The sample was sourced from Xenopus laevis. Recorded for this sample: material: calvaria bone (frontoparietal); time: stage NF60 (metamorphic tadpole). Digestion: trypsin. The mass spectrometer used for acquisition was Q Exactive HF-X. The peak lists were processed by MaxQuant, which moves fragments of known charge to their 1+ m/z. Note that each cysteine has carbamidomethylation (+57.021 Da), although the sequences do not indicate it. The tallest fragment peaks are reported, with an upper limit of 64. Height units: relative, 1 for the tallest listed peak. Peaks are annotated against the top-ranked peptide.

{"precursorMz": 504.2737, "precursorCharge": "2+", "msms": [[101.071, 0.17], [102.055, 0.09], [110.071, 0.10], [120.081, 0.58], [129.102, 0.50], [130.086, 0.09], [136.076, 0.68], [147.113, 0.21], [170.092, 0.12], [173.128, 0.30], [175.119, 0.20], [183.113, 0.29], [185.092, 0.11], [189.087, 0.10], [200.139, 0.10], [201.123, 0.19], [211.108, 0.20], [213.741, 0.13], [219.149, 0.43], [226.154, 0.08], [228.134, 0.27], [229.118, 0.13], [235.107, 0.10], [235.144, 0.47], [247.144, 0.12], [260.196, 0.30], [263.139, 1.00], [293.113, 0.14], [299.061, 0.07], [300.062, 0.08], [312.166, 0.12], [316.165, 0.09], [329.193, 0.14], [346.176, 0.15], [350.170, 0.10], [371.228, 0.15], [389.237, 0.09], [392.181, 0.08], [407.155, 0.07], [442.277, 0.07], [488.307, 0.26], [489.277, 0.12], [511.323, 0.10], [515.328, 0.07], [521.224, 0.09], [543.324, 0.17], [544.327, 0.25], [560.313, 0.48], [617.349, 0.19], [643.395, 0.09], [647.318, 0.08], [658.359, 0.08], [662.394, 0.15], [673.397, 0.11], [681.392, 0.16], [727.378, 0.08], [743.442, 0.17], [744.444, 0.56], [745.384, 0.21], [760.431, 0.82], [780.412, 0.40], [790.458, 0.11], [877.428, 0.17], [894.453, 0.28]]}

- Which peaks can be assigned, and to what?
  [(147.113, "y1"), (260.196, "y2"), (389.237, "y3"), (488.307, "y4"), (617.349, "y5"), (780.412, "y6"), (894.453, "y7"), (228.134, "b2"), (129.102, "y1-H2O"), (130.086, "y1-NH3"), (371.228, "y3-H2O"), (877.428, "y7-NH3"), (211.108, "b2-NH3"), (200.139, "a2"), (392.181, "internal-YEV"), (407.155, "internal-NYE"), (521.224, "internal-YEVE"), (102.055, "immonium E"), (136.076, "immonium Y")]

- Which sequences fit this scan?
  LNYEVELK
ID confidence: 0.99
Other contenders: none found

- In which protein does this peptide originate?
  MGC82984 protein (serpinf1.L, Q6GN71), residues 309 to 316.

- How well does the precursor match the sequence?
  Computed m/z 504.2740, giving -0.7 ppm error.

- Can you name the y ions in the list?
  y1, y2, y3, y4, y5, y6 and y7.

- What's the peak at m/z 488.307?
  m/z 488.307 = y4; the last 4 residues (VELK), charge 1+.